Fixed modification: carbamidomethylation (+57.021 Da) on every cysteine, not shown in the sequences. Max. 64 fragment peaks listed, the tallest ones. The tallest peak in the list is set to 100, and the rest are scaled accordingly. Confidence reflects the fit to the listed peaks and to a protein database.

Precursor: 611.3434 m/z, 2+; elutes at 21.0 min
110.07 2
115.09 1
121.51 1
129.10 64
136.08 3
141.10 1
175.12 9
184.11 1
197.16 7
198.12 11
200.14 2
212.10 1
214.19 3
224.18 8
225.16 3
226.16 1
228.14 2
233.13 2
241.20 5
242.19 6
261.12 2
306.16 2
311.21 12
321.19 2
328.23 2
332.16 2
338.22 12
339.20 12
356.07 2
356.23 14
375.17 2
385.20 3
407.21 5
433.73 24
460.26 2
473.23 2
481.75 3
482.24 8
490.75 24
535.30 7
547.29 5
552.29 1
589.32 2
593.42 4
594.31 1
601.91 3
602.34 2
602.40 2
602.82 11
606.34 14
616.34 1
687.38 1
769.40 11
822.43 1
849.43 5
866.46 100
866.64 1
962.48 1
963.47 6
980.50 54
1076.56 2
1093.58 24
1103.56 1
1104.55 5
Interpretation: KLNPYAKTMR
Estimated confidence: very strong, 99%
Formula: C54H92N16O14S; Theoretical neutral mass: 1220.6700 Da; Precursor mass error: +1.9 ppm; Bond coverage: 9 of 9; Precursor neutral mass: 1220.672 Da; Order not fixed by the main ion series: none
Annotation: 866.46 y7, 980.50 y8, 433.73 y7(2+), 1093.58 y9, 490.75 y8(2+), 606.34 y5, 356.23 b3, 339.20 b3-NH3, 338.22 b3-H2O, 769.40 y6, 602.82 precursor-NH3(2+), 175.12 y1, 224.18 b2-H2O, 482.24 y8-NH3(2+), 535.30 y4, 963.47 y8-NH3, 242.19 b2, 849.43 y7-NH3, 407.21 y3, 547.29 y9(2+), 385.20 y6(2+), 481.75 y8-H2O(2+), 136.08 imm. Y, 225.16 b2-NH3, 214.19 a2, 1076.56 y9-NH3, 602.34 precursor-H2O(2+), 261.12 internal PY, 228.14 internal LN, 233.13 internal PY-CO, 460.26 internal PYAK, 332.16 internal PYA, 375.17 internal NPY, 200.14 internal AK, 328.23 a3, 306.16 y2, 212.10 internal NP, 184.11 internal NP-CO, 687.38 b6

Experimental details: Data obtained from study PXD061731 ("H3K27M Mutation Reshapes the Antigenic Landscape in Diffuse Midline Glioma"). Sampled organism(s): Homo sapiens. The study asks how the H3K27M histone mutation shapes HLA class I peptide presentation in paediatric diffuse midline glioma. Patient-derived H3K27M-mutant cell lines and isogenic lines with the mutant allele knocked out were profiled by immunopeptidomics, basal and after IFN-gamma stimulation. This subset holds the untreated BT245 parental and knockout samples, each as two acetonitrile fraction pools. Conditions of this sample: strain: BT245; material: cells; genotype: H3K27M knockout (mutant H3F3A allele disrupted); health: diffuse midline glioma, H3K27-altered; treatment: untreated; medium: tumour stem medium; extract: HLA class I immunoprecipitation (W6/32). Note that the peptides were measured with no protease digestion. How were the spectra acquired? On Orbitrap Exploris 480, using HCD.